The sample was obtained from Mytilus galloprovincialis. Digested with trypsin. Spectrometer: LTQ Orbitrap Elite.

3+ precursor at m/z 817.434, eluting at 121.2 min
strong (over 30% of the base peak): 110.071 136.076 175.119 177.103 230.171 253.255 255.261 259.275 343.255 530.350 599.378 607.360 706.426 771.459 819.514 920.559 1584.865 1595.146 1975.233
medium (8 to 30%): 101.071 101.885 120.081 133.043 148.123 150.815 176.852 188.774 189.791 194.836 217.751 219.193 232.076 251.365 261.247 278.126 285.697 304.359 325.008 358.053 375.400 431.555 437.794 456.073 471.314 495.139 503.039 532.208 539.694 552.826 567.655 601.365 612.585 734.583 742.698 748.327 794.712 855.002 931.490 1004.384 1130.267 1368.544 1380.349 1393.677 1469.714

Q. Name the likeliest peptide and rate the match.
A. [TMT6plex]-IQQTAC[Carbamidomethyl]YNQGHTIVTFLAR (99%)

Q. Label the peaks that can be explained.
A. {"y1": 175.119, "y5": 607.360, "y6": 706.426, "y7": 819.514, "y8": 920.559, "b1": 343.255, "b2": 471.314, "b3": 599.378, "b5": 771.459, "b6": 931.490, "b10": 1393.677, "imm(Q)": 101.071, "imm(H)": 110.071, "imm(F)": 120.081, "imm(C(cam))": 133.043, "imm(Y)": 136.076, "intact tag": 230.171}

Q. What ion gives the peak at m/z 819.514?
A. m/z 819.514: y7, the last 7 residues (IVTFLAR), charge 1+.